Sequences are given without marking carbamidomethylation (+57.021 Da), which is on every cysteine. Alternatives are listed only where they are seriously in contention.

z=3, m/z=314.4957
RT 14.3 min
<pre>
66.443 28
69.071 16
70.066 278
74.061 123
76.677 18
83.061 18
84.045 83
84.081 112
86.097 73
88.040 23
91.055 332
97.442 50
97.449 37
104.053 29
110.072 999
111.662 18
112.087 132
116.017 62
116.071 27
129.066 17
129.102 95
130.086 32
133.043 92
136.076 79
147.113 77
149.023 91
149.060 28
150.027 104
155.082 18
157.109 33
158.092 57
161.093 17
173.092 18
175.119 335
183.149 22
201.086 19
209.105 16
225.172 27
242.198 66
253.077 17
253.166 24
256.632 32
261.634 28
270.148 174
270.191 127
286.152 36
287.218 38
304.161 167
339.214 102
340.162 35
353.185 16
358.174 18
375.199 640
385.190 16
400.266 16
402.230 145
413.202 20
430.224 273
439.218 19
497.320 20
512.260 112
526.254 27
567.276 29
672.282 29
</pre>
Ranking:
  RLCHAER 0.99
Chemical formula: C37H64N16O11S; Share of listed intensity explained: 61%; Backbone bonds with an ion: 5 of 6; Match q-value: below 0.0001; Observed mass: 940.465 Da
Fragment ions: 110.07 Imm-H; 375.20 y3+; 175.12 y1+; 430.22 b3+; 304.16 y2+; 402.23 a3+; 112.09 Imm-R-NH3; 270.19 b2+; 512.26 y4+; 133.04 Imm-C(cam); 84.05 Imm-E-H2O; 86.10 Imm-L/I; 242.20 a2+; 158.09 y1-NH3+; 286.15 y2-H2O+; 157.11 y1-H2O+; 256.63 y4++; 672.28 y5+; 567.28 b4+; 253.17 b2-NH3+; 413.20 b3-NH3+; 201.09 internal-AE; 173.09 internal-AE-CO; 358.17 y3-NH3+; 209.11 internal-HA

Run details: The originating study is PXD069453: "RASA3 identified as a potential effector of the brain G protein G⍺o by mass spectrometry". Sample: Mus musculus. Sample details: material: whole brain lysate immunoprecipitate; treatment: anti-Gαo IP, GDP; dose: 100 µM nucleotide; extract: gel plug in-gel tryptic digest. The peptides come from proteins digested with trypsin. Note that the data were acquired on Q Exactive Plus with HCD fragmentation.